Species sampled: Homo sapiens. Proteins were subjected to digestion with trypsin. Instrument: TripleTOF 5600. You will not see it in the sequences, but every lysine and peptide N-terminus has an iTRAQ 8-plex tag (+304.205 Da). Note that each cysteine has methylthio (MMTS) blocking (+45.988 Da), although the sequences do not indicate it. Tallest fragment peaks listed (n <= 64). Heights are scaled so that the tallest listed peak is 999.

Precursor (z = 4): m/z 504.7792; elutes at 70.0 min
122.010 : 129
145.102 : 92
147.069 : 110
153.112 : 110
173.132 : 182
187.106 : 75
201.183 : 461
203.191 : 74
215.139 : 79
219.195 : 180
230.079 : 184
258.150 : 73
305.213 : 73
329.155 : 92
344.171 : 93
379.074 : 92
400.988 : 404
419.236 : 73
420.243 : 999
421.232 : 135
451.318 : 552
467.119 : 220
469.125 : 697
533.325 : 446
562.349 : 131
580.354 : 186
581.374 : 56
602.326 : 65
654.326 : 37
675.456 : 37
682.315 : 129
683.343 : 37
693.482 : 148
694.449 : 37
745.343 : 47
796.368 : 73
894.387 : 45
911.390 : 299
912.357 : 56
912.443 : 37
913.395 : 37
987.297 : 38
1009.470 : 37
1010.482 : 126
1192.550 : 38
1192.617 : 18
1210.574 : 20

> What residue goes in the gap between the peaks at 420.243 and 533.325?
The gap amounts to 113.082; the matching residue is leucine or isoleucine (L/I) at residue mass 113.084.

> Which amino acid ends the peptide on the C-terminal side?
It is lysine (K).

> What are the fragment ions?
{"y(1)": 451.318, "y(2)": 580.354, "b(1)": 420.243, "b(2)": 533.325, "b(3)": 682.315, "b(4)": 796.368, "b(5)": 911.390, "b(8)": 1210.574, "y(2)-H2O": 562.349, "b(8)-H2O": 1192.550, "a(3)": 654.326, "internal CND": 379.074, "intact tag": 305.213}

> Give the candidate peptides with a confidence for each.
DICNDVLSLLEK
Certainty: confident

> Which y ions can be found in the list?
y1 and y2.

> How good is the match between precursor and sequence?
That is an error of -0.8 ppm, since the calculated m/z is 504.7796.